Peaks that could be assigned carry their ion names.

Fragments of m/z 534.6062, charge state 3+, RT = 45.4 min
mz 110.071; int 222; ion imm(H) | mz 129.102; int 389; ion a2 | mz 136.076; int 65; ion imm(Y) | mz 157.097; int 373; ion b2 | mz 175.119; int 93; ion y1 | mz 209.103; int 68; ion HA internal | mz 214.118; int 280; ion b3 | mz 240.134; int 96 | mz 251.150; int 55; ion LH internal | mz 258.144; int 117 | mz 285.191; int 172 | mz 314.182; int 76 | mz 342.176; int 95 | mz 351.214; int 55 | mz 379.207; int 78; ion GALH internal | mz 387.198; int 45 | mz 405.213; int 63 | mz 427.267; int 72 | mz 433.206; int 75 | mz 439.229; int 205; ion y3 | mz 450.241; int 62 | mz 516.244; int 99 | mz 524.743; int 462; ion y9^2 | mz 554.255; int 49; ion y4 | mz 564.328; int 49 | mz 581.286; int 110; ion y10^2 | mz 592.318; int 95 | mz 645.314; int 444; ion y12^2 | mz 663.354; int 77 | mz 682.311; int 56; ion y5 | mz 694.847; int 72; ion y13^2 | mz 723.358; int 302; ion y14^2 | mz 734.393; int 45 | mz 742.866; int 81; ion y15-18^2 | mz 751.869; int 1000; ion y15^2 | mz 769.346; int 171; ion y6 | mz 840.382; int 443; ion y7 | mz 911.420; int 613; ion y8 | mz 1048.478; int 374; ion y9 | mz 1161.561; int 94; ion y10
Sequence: VGGVGALHAASQDTYR [99%]
Modifications: none
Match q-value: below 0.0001
Species: Marchantia polymorpha
Precursor neutral mass: 1600.797 Da
Order not fixed by the main ion series: G5-A6, T14-Y15

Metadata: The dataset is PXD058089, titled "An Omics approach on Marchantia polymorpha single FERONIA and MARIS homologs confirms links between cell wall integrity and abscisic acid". Sample origin: Marchantia polymorpha. Sample details: run type: fraction series; material: thallus with rhizoids; pooled conditions: Tak-1, Tak-2, Mpfer-1, Mpmri-1; extract: strong cation exchange fractionation; fraction: SCX fraction 8. Digested with trypsin. Setup: Q Exactive Plus, HCD.